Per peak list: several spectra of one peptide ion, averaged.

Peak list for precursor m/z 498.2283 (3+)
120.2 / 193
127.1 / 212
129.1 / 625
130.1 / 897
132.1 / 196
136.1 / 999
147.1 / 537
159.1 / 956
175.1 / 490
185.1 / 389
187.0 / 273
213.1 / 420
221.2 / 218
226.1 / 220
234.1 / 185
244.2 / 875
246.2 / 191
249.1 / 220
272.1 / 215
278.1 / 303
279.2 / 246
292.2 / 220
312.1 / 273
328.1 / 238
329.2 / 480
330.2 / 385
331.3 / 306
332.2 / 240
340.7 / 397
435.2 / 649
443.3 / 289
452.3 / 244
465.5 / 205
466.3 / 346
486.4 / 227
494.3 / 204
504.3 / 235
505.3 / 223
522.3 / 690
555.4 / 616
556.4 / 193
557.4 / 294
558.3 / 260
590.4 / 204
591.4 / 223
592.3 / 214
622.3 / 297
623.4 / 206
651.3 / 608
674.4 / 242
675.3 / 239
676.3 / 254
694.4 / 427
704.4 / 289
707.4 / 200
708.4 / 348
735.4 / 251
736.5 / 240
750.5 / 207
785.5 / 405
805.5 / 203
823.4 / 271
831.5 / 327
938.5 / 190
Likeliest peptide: RYDSWDDPDVPK, confident, 99%
Modified residues: none | Elemental formula: C66H93N17O23 | Calculated mass: 1491.6630 Da | Explained intensity: 38% | Order not fixed by the main ion series: R1-D3, P8-V10
Peak annotations: y1 147.1, y2 244.2, y5 555.4, y7 785.5, y8++ 486.4, b3 435.2, b4 522.3, b5 708.4, b6 823.4, b7 938.5, b4-H2O 504.3, a2 292.2, a4 494.3, y1-H2O or a1 129.1, Y immonium 136.1, W immonium 159.1, y5 isotope 556.4

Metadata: Material from Zea mays was analysed. The spectra were recorded with HCD fragmentation. Low-resolution MS/MS; allow 0.5 m/z on fragment masses.